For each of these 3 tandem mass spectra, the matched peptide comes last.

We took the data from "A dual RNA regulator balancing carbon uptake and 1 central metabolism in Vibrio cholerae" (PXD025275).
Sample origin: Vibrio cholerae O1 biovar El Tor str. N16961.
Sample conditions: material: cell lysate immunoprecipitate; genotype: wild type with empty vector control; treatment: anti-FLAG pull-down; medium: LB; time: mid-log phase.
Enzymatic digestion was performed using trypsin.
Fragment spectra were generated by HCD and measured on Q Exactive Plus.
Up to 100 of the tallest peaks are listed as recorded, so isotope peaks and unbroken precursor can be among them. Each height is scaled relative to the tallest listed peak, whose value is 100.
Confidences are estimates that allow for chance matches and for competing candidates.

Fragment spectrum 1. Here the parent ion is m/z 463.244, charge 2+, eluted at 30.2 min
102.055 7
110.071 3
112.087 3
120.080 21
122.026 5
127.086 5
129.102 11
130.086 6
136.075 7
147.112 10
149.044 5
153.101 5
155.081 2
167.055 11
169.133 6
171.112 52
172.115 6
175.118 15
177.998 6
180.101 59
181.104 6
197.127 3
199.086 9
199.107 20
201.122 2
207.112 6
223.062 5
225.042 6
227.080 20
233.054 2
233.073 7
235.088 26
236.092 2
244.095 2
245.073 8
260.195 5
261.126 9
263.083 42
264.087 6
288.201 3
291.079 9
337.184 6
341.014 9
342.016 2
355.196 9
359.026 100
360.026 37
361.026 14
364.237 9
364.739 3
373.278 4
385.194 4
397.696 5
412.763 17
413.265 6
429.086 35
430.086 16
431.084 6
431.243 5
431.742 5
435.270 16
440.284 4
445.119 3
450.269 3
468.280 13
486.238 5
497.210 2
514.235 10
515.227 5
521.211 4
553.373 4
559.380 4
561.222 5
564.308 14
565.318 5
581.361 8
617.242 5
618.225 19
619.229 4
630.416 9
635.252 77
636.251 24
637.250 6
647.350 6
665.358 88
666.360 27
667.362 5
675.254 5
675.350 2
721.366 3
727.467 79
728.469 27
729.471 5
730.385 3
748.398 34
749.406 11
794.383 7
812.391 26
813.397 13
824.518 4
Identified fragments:
- y1, 175.118
- y2, 288.201
- y3, 435.270
- y4, 564.308
- y5, 665.358
- y6, 812.391
- b2, 261.126
- y5-H2O, 647.350
- y6-CH4SO, 748.398
- y6-H2O, 794.383
- y6-H2O^2, 397.696
- b2-CH4SO, 197.127
- p-CH4SO^2, 431.243
- imm E, 102.055
- imm R-NH3, 112.087
- imm F, 120.080
- p-CH4SO^2 isotope, 431.742
- y5 isotope, 666.360
- y5 2nd isotope, 667.362
- y6-CH4SO isotope, 749.406
- y6 isotope, 813.397
Sequence: IM[Oxidation]TEFLR (near certain)

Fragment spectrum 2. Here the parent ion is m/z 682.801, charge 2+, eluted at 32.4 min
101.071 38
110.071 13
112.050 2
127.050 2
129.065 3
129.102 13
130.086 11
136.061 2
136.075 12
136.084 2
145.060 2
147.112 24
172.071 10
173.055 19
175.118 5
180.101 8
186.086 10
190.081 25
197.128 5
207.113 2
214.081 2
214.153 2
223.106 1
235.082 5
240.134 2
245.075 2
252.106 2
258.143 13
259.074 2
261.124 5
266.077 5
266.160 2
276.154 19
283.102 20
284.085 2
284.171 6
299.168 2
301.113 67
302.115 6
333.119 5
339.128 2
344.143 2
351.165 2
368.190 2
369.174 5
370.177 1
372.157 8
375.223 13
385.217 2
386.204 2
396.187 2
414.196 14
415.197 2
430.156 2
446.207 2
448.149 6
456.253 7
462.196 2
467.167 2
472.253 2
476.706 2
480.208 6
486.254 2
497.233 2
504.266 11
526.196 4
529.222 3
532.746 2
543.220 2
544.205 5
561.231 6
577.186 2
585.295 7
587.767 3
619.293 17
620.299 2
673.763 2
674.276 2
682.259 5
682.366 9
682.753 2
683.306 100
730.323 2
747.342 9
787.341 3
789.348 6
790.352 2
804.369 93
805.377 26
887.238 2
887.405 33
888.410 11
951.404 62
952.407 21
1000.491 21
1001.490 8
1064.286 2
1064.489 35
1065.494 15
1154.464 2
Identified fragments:
- y1, 147.112
- y2, 276.154
- y3, 375.223
- y4, 504.266
- y5, 619.293
- y6, 747.342
- y7, 804.369
- y8, 951.404
- y9, 1064.489
- y9^2, 532.746
- b2, 173.055
- b3, 301.113
- b4, 414.196
- b5, 561.231
- y1-H2O, 129.102
- y1-NH3, 130.086
- y2-H2O, 258.143
- y4-H2O, 486.254
- y6-NH3, 730.323
- y7-NH3, 787.341
- y8-CH4SO, 887.405
- y9-CH4SO, 1000.491
- y10-H2O^2, 587.767
- b3-H2O, 283.102
- b3-NH3, 284.085
- b4-H2O, 396.187
- b5-CH4SO, 497.233
- b5-H2O, 543.220
- b5-NH3, 544.205
- a2, 145.060
- a4, 386.204
- internal GQ, 186.086
- internal DE, 245.075
- internal LM[Oxidation], 261.124
- internal GQL, 299.168
- internal M[Oxidation]GQ, 333.119
- internal DEV, 344.143
- internal GQDE, 430.156
- internal GQLM[Oxidation], 446.207
- internal M[Oxidation]GQD, 448.149
- imm Q, 101.071
- b3 isotope, 302.115
- b4 isotope, 415.197
- y5 isotope, 620.299
- y7 isotope, 805.377
- y8-CH4SO isotope, 888.410
- y8 isotope, 952.407
- y9-CH4SO isotope, 1001.490
- y9 isotope, 1065.494
Sequence: DGQLM[Oxidation]GQDEVEK (near certain)

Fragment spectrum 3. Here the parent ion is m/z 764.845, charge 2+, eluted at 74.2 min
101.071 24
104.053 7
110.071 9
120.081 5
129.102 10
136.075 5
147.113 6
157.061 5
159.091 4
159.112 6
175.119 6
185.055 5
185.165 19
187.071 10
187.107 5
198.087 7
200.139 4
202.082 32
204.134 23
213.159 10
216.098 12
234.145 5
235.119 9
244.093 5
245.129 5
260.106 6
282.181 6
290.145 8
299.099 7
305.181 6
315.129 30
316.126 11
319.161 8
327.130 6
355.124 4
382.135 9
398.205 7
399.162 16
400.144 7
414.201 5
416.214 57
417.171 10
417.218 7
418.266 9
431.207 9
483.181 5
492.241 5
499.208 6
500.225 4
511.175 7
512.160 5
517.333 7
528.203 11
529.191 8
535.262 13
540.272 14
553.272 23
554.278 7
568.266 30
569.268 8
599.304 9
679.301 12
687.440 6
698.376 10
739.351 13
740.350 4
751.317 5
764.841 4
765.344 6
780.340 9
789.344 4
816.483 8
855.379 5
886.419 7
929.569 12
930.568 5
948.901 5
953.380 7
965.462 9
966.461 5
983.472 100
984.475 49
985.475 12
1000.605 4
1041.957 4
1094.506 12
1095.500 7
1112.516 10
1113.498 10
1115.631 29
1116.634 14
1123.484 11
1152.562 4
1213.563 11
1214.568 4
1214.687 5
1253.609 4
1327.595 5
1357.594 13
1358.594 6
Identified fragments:
- y1, 147.113
- y2, 204.134
- y3, 319.161
- y4, 416.214
- y5, 553.272
- y6, 739.351
- y7, 886.419
- y8, 983.472
- y8^2, 492.241
- y9, 1112.516
- y10, 1213.563
- y11, 1327.595
- b2, 202.082
- b3, 316.126
- b4, 417.171
- y1-H2O, 129.102
- y2-NH3, 187.107
- y4-H2O, 398.205
- y5-H2O, 535.262
- y8-H2O, 965.462
- y9-H2O, 1094.506
- b2-NH3, 185.055
- b3-NH3, 299.099
- b4-H2O, 399.162
- b4-NH3, 400.144
- b5-H2O, 528.203
- b5-NH3, 529.191
- p^2, 764.841
- internal NT-H2O, 198.087
- internal NT, 216.098
- internal HP, 235.119
- internal PF, 245.129
- internal PFW, 431.207
- internal PFWH, 568.266
- internal PFWHPD, 780.340
- imm H, 110.071
- imm F, 120.081
- imm W, 159.091
- y4 isotope, 417.218
- y5 isotope, 554.278
- internal PFWH isotope, 569.268
- y6 isotope, 740.350
- p^2 isotope, 765.344
- y8-H2O isotope, 966.461
- y8 isotope, 984.475
- y8 2nd isotope, 985.475
- y9-H2O isotope, 1095.500
- y10 isotope, 1214.568
Sequence: SNNTEPFWHPDGK (near certain)